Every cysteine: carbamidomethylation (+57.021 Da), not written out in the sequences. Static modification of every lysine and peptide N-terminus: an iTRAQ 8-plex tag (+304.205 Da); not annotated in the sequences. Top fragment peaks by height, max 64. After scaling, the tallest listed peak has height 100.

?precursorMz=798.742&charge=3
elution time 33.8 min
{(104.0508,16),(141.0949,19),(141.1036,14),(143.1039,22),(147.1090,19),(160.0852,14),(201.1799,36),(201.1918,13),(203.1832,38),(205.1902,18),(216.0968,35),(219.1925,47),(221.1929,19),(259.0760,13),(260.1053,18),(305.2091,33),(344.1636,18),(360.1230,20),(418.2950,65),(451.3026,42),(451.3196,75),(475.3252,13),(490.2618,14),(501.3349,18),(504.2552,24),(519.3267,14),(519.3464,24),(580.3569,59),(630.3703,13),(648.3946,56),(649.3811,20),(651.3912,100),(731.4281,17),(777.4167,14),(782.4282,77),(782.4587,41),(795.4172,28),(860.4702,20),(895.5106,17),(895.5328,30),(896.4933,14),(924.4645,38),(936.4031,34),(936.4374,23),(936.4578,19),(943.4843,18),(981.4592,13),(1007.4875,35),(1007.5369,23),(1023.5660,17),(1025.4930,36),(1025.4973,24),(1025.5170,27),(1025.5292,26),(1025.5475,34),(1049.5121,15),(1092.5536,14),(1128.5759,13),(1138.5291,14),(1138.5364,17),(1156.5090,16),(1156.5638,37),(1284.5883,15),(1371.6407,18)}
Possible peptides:
  LTEM[Oxidation]ETMQSQLMAEK (prob. 99%)
Modified residues: oxidation on M4; Molecular formula: C86[13C]14H172N24[15N]2O34S3; Intensity explained: 50%; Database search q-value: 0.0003; Organism: Mus musculus
Marked peaks: 451.3196 -> y1, 580.3569 -> y2, 651.3912 -> y3, 782.4282 -> y4, 895.5328 -> y5, 1023.5660 -> y6, 418.2950 -> b1, 519.3464 -> b2, 648.3946 -> b3, 795.4172 -> b4, 924.4645 -> b5, 1025.5170 -> b6, 1156.5638 -> b7, 1284.5883 -> b8, 1371.6407 -> b9, 501.3349 -> b2-H2O, 630.3703 -> b3-H2O, 777.4167 -> b4-H2O, 860.4702 -> b5-CH4SO, 1007.4875 -> b6-H2O, 1092.5536 -> b7-CH4SO, 1138.5364 -> b7-H2O, 216.0968 -> int(QS), 260.1053 -> int(MQ), 104.0508 -> M immonium

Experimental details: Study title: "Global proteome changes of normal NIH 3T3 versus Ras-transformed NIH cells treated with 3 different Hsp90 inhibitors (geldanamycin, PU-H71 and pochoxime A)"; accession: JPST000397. The sample under study is from Mus musculus. An isogenic pair of normal and Ras-transformed NIH-3T3 mouse fibroblasts was used to test how three chemically different Hsp90 inhibitors (geldanamycin, PU-H71, pochoxime A) change the proteome, and whether transformed cells are more sensitive. Cells were treated at IC25 doses or with DMSO for 24 h, and the eight conditions were multiplexed with iTRAQ 8-plex in three biological experiments, each fractionated before LC-MS/MS. Sample details: material: cultured fibroblast cells; time: 24 h treatment; medium: DMEM with 10% fetal bovine serum; mixed in run: normal NIH-3T3 and Ras-transformed NIH-3T3 cells treated with vehicle (DMSO), geldanamycin, PU-H71 or pochoxime A. Protein cleavage by trypsin. MS used: TripleTOF 5600.